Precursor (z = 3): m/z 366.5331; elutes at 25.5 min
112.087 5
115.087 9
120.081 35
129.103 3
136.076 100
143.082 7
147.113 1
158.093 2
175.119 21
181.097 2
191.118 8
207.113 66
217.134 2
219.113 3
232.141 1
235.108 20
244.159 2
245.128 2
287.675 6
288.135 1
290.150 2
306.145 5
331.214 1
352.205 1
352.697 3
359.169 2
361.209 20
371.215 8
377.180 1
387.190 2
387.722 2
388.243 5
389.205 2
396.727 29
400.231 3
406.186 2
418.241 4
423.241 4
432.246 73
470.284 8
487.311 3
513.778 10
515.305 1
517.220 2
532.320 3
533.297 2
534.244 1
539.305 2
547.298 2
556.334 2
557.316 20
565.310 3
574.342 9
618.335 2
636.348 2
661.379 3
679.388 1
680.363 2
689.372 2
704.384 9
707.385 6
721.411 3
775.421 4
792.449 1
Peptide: AYAAFSVGRR
Probability correct: 0.99
Modified residues: none; Formula: C49H76N16O13; Calculated mass: 1096.5778 Da; Matched intensity: 90%; Neutral mass: 1096.577 Da
Interpreted peaks:
imm Y: 136.076
y8++: 432.246
a2: 207.113
imm F: 120.081
y7++: 396.727
y1: 175.119
y5-NH3: 557.316
y6++: 361.209
b2: 235.108
y9++: 513.778
y6-NH3: 704.384
int. AA-CO: 115.087
y5: 574.342
y3-NH3: 371.215
y4-NH3: 470.284
int. AF-CO: 191.118
int. AA: 143.082
y5++: 287.675
b3: 306.145
y3: 388.243
imm R-NH3: 112.087
y7-NH3: 775.421
y8-H2O++: 423.241
y6: 721.411
y4: 487.311
y6-NH3++: 352.697
int. AF: 219.113
int. SVGR: 400.231
int. AAF: 290.150
b4-H2O: 359.169
y4++: 244.159
y5-H2O: 556.334
y7-H2O++: 387.722
y1-NH3: 158.093
y6-H2O++: 352.205
b3-H2O: 288.135
y7: 792.449
b4: 377.180

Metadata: Sample conditions: run type: standard. MS/MS fragmentation: HCD. Source: synthetic peptides.